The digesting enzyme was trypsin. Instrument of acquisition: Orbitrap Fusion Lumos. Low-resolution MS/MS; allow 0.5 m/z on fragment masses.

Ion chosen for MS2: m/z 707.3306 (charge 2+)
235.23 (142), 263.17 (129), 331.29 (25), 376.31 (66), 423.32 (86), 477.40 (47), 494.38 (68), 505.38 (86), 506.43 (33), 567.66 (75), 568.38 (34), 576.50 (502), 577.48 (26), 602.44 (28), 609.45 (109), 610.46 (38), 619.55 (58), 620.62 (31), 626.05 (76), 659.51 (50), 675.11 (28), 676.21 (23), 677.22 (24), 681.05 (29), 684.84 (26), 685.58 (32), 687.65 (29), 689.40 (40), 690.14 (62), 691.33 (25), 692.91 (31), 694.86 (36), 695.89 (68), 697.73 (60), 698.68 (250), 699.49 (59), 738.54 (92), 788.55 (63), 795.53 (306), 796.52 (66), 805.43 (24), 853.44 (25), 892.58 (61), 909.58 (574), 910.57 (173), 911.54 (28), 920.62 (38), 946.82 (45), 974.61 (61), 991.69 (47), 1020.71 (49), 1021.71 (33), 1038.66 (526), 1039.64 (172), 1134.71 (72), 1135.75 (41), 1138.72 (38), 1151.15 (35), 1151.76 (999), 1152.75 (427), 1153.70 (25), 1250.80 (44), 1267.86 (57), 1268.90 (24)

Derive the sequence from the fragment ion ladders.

Precursor m/z 707.3306 at 2+ works out to 1412.647 Da neutral mass.

y series, read from the C-terminus, starting from water plus a proton (19.018):
y 423.32: +404.30 = a gap, left open
y 494.38: +71.06 = A
y 609.45: +115.07 = D
y 738.54: +129.09 = E
y 795.53: +56.99 = G
y 909.58: +114.05 = N
y 1038.66: +129.08 = E
y 1151.76: +113.10 = L/I
From the final y ion to the full peptide (MH+): 261.89 = maybe D + F, or D + M(+15.99), or M + M, or V + Y; order not shown

b series from the N-terminal end, starting value H+ (1.007):
b2 263.17: +262.16 = maybe D + F, or D + M(+15.99), or M + M, or V + Y; order not shown
b3 376.31: +113.14 = L/I
b4 505.38: +129.07 = E
b5 619.55: +114.17 = N
b 805.43: +185.88 = maybe W, or A + D, or E + G, or S + V; order not shown
b 920.62: +115.19 = D
b 991.69: +71.07 = A
b 1138.72: +147.03 = F
b 1267.86: +129.14 = E
From the last b ion up to MH+ less water: 127.78 = K/Q

These singly charged ions give only part of the sequence: [262.16 Da]LENGEDAFE(K/Q). Mass does not tell L from I, so L stands for either.

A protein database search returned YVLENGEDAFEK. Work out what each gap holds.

262.16: YV, 262.132 by calculation
Calculated mass 1412.646 Da; observed 1412.647 Da.

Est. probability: 99%
Ion assignments:
235.23  a2
263.17  b2
376.31  b3
423.32  y3
494.38  y4
505.38  b4
506.43  b4 isotope
576.50  y10 2+
602.44  b5-NH3
609.45  y5
610.46  y5 isotope
619.55  b5
620.62  b5 isotope
659.51  b6-NH3
698.68  precursor-H2O 2+
738.54  y6
788.55  b7-NH3
795.53  y7
796.52  y7 isotope
805.43  b7
909.58  y8
910.57  y8 isotope
920.62  b8
974.61  b9-NH3
991.69  b9
1020.71  y9-H2O
1038.66  y9
1039.64  y9 isotope
1134.71  y10-NH3
1135.75  y10-NH3 isotope
1138.72  b10
1151.76  y10
1152.75  y10 isotope
1267.86  b11
1268.90  b11 isotope